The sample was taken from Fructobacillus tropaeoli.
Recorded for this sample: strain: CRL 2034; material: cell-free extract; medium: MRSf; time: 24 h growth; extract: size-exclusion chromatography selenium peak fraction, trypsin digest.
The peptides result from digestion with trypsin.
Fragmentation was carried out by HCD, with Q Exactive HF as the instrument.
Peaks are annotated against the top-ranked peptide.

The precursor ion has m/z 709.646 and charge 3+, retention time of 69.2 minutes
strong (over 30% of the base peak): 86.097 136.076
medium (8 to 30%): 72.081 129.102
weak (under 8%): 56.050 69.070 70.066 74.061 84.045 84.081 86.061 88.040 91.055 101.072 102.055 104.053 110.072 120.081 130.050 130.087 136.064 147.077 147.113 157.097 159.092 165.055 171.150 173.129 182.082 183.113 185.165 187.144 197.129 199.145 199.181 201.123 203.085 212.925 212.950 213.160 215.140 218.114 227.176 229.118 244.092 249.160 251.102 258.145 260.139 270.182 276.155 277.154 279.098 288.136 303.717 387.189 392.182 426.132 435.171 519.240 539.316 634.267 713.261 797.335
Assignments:
86.10 Imm-L/I
136.08 Imm-Y
129.10 y1-H2O
279.10 int(YD)
201.12 int(DL-CO)
634.27 y5
147.11 y1
84.05 Imm-E-H2O
426.13 int(M[+15.9949]YD)
102.06 Imm-E
258.15 y2-H2O
84.08 Imm-K-NH3
130.09 y1-NH3
74.06 y1++
519.24 y4
797.34 y6
276.16 y2
251.10 int(YD-CO)
249.16 int(LY-CO)
199.18 int(LL-CO)
392.18 int(YDL)
229.12 int(DL)
159.09 Imm-W
387.19 y3-H2O
227.18 int(LL)
260.14 a2
104.05 Imm-M
435.17 b3
288.14 b2
88.04 Imm-D
713.26 b5
244.09 int(NE)
277.15 int(LY)
Potential peptides:
  TWM[+15.9949]YDLLYDLYDNEEK (confidence 99%)
Molecular formula: C97H135N19O33S; Share of listed intensity explained: 73%; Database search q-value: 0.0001; Protein match: ribonucleoside-diphosphate reductase (nrdF, A0A3F3HC31); Taxon: Fructobacillus tropaeoli; Measured neutral mass: 2125.916 Da